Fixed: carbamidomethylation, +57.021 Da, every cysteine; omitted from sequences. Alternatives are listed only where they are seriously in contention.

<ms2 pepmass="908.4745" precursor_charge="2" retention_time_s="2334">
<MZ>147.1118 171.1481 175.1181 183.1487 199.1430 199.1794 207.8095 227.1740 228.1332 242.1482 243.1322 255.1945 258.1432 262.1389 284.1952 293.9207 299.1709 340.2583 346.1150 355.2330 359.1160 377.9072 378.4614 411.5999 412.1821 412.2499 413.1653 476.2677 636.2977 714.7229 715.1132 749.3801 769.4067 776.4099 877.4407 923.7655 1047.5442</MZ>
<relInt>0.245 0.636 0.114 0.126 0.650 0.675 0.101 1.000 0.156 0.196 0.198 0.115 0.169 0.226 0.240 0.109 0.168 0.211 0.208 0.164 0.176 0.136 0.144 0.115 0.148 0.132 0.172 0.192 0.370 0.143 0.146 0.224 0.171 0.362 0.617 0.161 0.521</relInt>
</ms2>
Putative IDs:
* VVIEDNVGIGALCTIDK: 0.99
Modifications: only the fixed ones | Calculated mass: 1814.9448 Da | Error: -5.7 ppm | Share of listed intensity explained: 49% | Cleavages seen: 8 of 16 | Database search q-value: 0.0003 | Protein match: UDP-3-O-(3-hydroxymyristoyl) glucosamine N-acyltransferase (Fjoh_2900, A5FFV6) | Neutral mass: 1814.934 Da | Stretches of unproven order: I3-V7, G8-I9, G10-A11, T14-I15
Explained peaks: 199.1430 -> b2+, 171.1481 -> a2+, 877.4407 -> y8+, 1047.5442 -> y10+, 636.2977 -> y5+, 147.1118 -> y1+, 262.1389 -> y2+, 749.3801 -> y6+, 242.1482 -> int(IGA), 476.2677 -> y4+, 359.1160 -> int(EDN), 769.4067 -> b7+, 299.1709 -> int(GIGA), 355.2330 -> int(IGAL), 228.1332 -> int(GIG)

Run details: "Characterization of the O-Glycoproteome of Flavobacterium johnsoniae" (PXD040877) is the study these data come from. Organism: Flavobacterium johnsoniae UW101. Conditions of this sample: strain: UW101; material: soluble fraction; extract: SDS-PAGE gel bands, trypsin digest. The digestion used trypsin. Which instrument? Orbitrap Fusion Lumos.